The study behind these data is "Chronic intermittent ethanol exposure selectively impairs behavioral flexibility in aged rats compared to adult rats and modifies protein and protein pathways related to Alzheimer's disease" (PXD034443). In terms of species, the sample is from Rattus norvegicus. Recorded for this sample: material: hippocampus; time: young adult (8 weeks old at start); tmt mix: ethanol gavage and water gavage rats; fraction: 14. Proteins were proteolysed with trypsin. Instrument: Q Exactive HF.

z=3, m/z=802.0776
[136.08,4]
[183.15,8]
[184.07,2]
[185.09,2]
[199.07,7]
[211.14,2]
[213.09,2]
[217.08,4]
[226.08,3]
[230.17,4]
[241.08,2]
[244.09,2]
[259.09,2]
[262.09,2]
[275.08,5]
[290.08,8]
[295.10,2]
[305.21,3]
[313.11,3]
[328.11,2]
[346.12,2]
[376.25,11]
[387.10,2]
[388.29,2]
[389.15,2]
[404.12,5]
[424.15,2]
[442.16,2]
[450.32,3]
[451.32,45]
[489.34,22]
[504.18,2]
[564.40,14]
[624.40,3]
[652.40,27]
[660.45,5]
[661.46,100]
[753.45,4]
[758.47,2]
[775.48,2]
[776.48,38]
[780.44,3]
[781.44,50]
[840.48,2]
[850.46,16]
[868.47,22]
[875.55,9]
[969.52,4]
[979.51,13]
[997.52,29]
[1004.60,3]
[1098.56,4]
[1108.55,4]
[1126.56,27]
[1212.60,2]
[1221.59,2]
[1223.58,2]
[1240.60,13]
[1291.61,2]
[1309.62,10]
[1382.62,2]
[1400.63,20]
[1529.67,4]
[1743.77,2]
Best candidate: [+304.2071]-ALYESEENC[+57.0215]EVDPIK[+304.2071]
Reliability: firm, 99%
Formula: C92[13C]14H168N20[15N]4O36S; Precursor error: -0.6 ppm; Bonds covered: 14 of 14; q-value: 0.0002; Protein match: Ras/Rap GTPase-activating protein SynGAP (Syngap1, Q9QUH6); Protein's organism: Rattus norvegicus; Measured neutral mass: 2403.211 Da; Residues the ladder does not order: none
Fragment matches:
- imm(Y), 136.08
- int. PI-CO, 183.15
- int. DP-CO, 185.09
- int. ES-H2O, 199.07
- int. PI, 211.14
- int. DP, 213.09
- int. ES, 217.08
- int. EN-H2O, 226.08
- int. EE-H2O, 241.08
- int. EN, 244.09
- int. EE, 259.09
- int. C[+57.0215]E-CO, 262.09
- int. NC[+57.0215], 275.08
- int. C[+57.0215]E, 290.08
- cleaved tag, 305.21
- int. ESE-H2O, 328.11
- int. ESE, 346.12
- b1, 376.25
- int. C[+57.0215]EV, 389.15
- int. ENC[+57.0215], 404.12
- y1, 451.32
- b2, 489.34
- int. C[+57.0215]EVD, 504.18
- y2, 564.40
- a3, 624.40
- b3, 652.40
- y3, 661.46
- a4, 753.45
- y4-H2O, 758.47
- y4, 776.48
- b4, 781.44
- a5, 840.48
- b5-H2O, 850.46
- b5, 868.47
- y5, 875.55
- a6, 969.52
- b6-H2O, 979.51
- b6, 997.52
- y6, 1004.60
- a7, 1098.56
- b7-H2O, 1108.55
- b7, 1126.56
- a8, 1212.60
- b8-NH3, 1223.58
- b8, 1240.60
- b9-H2O, 1382.62
- b9, 1400.63
- b10, 1529.67
- b12, 1743.77